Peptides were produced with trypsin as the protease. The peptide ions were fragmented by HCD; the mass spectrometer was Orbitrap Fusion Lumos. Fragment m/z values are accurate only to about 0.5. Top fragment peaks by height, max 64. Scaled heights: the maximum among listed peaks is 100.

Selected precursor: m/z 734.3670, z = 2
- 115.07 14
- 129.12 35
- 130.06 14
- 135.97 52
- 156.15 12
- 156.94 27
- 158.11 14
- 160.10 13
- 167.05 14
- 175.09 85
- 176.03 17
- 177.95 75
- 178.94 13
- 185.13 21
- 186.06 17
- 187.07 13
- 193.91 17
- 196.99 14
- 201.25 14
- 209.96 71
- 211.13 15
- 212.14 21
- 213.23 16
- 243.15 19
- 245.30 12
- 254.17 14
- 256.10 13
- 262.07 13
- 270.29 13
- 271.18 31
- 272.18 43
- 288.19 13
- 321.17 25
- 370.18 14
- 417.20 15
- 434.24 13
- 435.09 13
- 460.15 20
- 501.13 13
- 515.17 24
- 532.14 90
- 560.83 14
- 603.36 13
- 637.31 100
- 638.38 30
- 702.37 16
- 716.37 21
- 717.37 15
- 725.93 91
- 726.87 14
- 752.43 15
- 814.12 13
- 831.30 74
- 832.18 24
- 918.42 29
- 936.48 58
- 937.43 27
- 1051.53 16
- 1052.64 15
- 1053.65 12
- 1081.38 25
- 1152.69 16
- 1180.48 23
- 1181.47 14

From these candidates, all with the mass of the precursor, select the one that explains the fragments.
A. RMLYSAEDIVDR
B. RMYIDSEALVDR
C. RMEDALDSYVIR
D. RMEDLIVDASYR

Answer: C
Matched b and y ion counts: 3 for A, 4 for B, 15 for C and 7 for D.

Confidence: 99%
Fragment assignments:
- y1, 175.09
- y5, 637.31
- y6, 752.43
- y8, 936.48
- y9, 1051.53
- b3, 417.20
- b4, 532.14
- b6, 716.37
- b7, 831.30
- b9, 1081.38
- y3-NH3, 370.18
- b4-NH3, 515.17
- a1, 129.12
- y2 or b2, 288.19
- b8 or y8-H2O, 918.42
- b10 or y10, 1180.48
- imm(Y), 135.97
- y5+i, 638.38
- b7+i, 832.18
- y8+i, 937.43